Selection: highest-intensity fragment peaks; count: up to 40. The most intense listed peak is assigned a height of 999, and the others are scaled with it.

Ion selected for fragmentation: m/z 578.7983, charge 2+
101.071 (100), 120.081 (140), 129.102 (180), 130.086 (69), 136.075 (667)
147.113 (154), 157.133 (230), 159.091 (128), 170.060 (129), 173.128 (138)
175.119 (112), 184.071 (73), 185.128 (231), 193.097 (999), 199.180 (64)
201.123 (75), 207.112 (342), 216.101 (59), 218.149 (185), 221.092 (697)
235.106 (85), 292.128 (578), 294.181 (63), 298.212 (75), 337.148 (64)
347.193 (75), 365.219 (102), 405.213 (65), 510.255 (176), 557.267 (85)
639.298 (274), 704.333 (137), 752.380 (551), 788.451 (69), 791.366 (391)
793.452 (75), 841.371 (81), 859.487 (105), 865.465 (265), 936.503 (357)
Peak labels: [(147.113, "y1"), (218.149, "y2"), (347.193, "y3"), (510.255, "y4"), (639.298, "y5"), (752.380, "y6"), (865.465, "y7"), (936.503, "y8"), (221.092, "b2"), (292.128, "b3"), (405.213, "b4"), (129.102, "y1-H2O"), (130.086, "y1-NH3"), (201.123, "y2-NH3"), (193.097, "a2"), (157.133, "int AL-CO"), (185.128, "int AL"), (207.112, "int YA-CO"), (235.106, "int YA"), (298.212, "int ALI"), (136.075, "imm. Y")]
Matches:
1. GYALIEYEAK (99%)
PTMs: none; Elemental formula: C54H81N11O17; Theoretical neutral mass: 1155.5812 Da; Precursor mass error: +0.7 ppm; Matched intensity: 75%; Bond coverage: 8 of 9; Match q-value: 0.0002; Protein match: RNA-binding protein 8A (AXG93_3017s1480, A0A176WGX7); Position in protein: 142-151; Neutral mass: 1155.582 Da

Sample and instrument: Organism(s): Marchantia polymorpha. Experimental condition: run type: fraction series; material: thallus with rhizoids; pooled conditions: Tak-1, Tak-2, Mpfer-1, Mpmri-1; extract: strong cation exchange fractionation; fraction: SCX fraction 6. Enzyme: trypsin. The mass spectrometer used was Q Exactive Plus, with HCD as the fragmentation method.